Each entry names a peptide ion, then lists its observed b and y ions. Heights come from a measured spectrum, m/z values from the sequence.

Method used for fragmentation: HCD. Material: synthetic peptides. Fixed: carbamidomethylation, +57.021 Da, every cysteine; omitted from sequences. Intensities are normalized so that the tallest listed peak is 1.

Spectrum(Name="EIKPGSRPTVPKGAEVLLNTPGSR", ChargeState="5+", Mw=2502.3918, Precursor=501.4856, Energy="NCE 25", Mz=[175.119,208.616,243.134,259.140,262.151,263.155,316.162,319.172,371.229,372.704,416.225,468.282,473.609,516.623,517.273,525.303,533.306,549.646,587.340,625.035,631.316,645.880,663.049,671.378,674.391,696.732,709.909,744.400,774.431,823.965,880.507,937.049], height=[0.019,0.375,0.013,0.046,0.017,0.004,0.009,0.157,0.006,0.007,1.000,0.006,0.005,0.023,0.096,0.014,0.059,0.146,0.304,0.144,0.099,0.020,0.115,0.011,0.011,0.012,0.012,0.011,0.010,0.009,0.024,0.013], ann=["y1+","y4++","b2+","y5++","y2+","b5++","y6++","y3+","b3+","y7++","y4+","b4+","b14+++","b15+++","y5+","b5+","b10++","b16+++","b17+++","b18+++","y6+","b12++","b19+++","y13++","b13++","b20+++","b14++","y7+","b15++","b16++","b17++","b18++"])

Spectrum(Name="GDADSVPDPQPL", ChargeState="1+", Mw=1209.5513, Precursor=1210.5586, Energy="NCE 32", Mz=[132.102,173.056,229.155,244.093,357.213,359.120,446.152,454.266,545.220,569.293,666.346,757.300,765.414,982.411], height=[0.034,0.015,1.000,0.036,0.040,0.087,0.101,0.854,0.133,0.090,0.925,0.009,0.058,0.052], ann=["y1+","b2+","y2+","b3+","y3+","b4+","b5+","y4+","b6+","y5+","y6+","b8+","y7+","b10+"])

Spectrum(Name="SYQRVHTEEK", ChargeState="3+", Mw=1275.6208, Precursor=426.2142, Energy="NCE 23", Mz=[147.113,251.103,268.135,276.155,317.669,322.156,371.690,379.161,386.198,405.198,436.722,449.741,501.244,506.246,513.770,535.262,565.765,595.302,634.331,643.305,771.390], height=[0.094,0.125,0.029,0.177,0.009,0.036,0.007,0.011,0.168,0.011,0.058,0.097,0.363,0.153,1.000,0.014,0.351,0.135,0.041,0.052,0.011], ann=["y1+","b2+","b4++","y2+","b5++","y5++","y6++","b3+","b6++","y3+","b7++","y7++","b8++","y4+","y8++","b4+","b9++","y9++","b5+","y5+","b6+"])

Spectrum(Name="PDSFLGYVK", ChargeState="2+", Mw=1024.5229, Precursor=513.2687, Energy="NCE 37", Mz=[147.113,213.087,246.181,300.119,409.245,447.187,466.266,560.271,579.350,617.293,726.419,780.356,813.451,928.477], height=[0.876,1.000,0.694,0.542,0.365,0.163,0.940,0.040,0.562,0.110,0.211,0.036,0.561,0.751], ann=["y1+","b2+","y2+","b3+","y3+","b4+","y4+","b5+","y5+","b6+","y6+","b7+","y7+","y8+"])

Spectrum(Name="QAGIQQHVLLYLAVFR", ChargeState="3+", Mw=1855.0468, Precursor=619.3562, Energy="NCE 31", Mz=[175.119,200.103,257.124,322.187,370.208,382.196,421.256,488.272,492.293,605.377,615.872,768.440,828.983,864.501,881.524,994.608,1093.677,1230.736], height=[0.175,0.102,0.040,0.094,0.043,0.029,0.218,0.034,0.938,0.754,0.111,1.000,0.397,0.160,0.692,0.784,0.221,0.076], ann=["y1+","b2+","b3+","y2+","b4+","b7++","y3+","b9++","y4+","y5+","y10++","y6+","y14++","y15++","y7+","y8+","y9+","y10+"])

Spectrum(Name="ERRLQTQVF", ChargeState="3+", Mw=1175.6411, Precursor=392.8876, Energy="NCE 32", Mz=[166.086,221.630,265.155,278.172,286.151,342.201,392.725,442.252,456.754,506.288,912.501], height=[0.552,0.018,0.017,0.021,0.040,0.059,0.224,0.019,1.000,0.090,0.055], ann=["y1+","b3++","y2+","b4++","b2+","b5++","b6++","b3+","b7++","b8++","b7+"])

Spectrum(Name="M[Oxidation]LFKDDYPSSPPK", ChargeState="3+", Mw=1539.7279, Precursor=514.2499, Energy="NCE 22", Mz=[147.113,214.629,244.166,258.145,261.127,306.671,326.162,341.218,383.676,388.203,408.195,428.250,465.207,513.734,515.282,536.290,557.250,567.277,600.766,612.335,640.812,651.317,697.354,766.344,775.398,890.425,929.407,1005.452], height=[0.014,0.006,0.019,0.005,0.070,1.000,0.004,0.098,0.093,0.042,0.031,0.080,0.242,0.068,0.236,0.003,0.024,0.023,0.007,0.802,0.193,0.009,0.049,0.221,0.025,0.002,0.287,0.007], ann=["y1+","y4++","y2+","y5++","b2+","y6++","b5++","y3+","b6++","y7++","b3+","y4+","b7++","b8++","y5+","b4+","b9++","y10++","b10++","y6+","y11++","b5+","y12++","b6+","y7+","y8+","b7+","y9+"])

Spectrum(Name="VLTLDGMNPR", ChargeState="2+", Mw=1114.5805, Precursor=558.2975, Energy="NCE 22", Mz=[175.119,213.160,272.172,314.207,345.155,386.215,401.697,427.292,452.221,508.763,517.255,542.318,574.277,599.340,689.304,730.380,802.388,844.423,903.435,1016.519], height=[0.007,0.574,0.114,0.262,0.002,0.084,0.019,0.046,0.346,0.119,0.042,0.092,0.295,0.006,0.582,0.017,0.308,0.030,1.000,0.039], ann=["y1+","b2+","y2+","b3+","y6++","y3+","y7++","b4+","y8++","y9++","y4+","b5+","y5+","b6+","y6+","b7+","y7+","b8+","y8+","y9+"])

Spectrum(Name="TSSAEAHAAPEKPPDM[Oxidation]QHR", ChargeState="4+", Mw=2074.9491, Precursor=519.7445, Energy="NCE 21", Mz=[189.087,342.651,378.170,413.688,417.536,448.706,534.260,577.274,577.275,600.953,625.801,629.964,658.974,661.320,696.838], height=[0.201,0.016,0.011,0.019,0.022,0.029,0.034,0.018,0.018,0.075,0.061,1.000,0.225,0.018,0.022], ann=["b2+","b7++","b8++","b9++","y10+++","y7++","y14+++","y15+++","y9++","y16+++","y10++","y17+++","y18+++","y11++","y12++"])

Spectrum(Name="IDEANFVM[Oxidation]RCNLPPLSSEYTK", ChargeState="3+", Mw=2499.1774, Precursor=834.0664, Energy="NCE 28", Mz=[147.113,229.118,248.160,358.161,411.224,414.211,429.198,462.737,511.264,626.776,683.798,690.309,714.330,740.340,782.893,789.378,827.415,856.411,905.945,924.467,937.450,979.479,1021.520,1036.501,1072.019,1136.541,1194.054,1248.647,1252.545,1366.588,1479.672], height=[0.040,0.187,0.044,0.125,0.026,0.029,0.068,0.084,0.989,0.039,0.225,0.028,0.065,0.251,0.050,0.057,0.038,0.127,0.111,0.336,0.023,0.071,1.000,0.129,0.084,0.111,0.108,0.031,0.032,0.057,0.201], ann=["y1+","b2+","y2+","b3+","y3+","y7++","b4+","y8++","y9++","b10++","b11++","b6+","y6+","b12++","y13++","b7+","y7+","y14++","y15++","y8+","b16++","y16++","y9+","y17++","y18++","y19++","y20++","y11+","b10+","b11+","b12+"])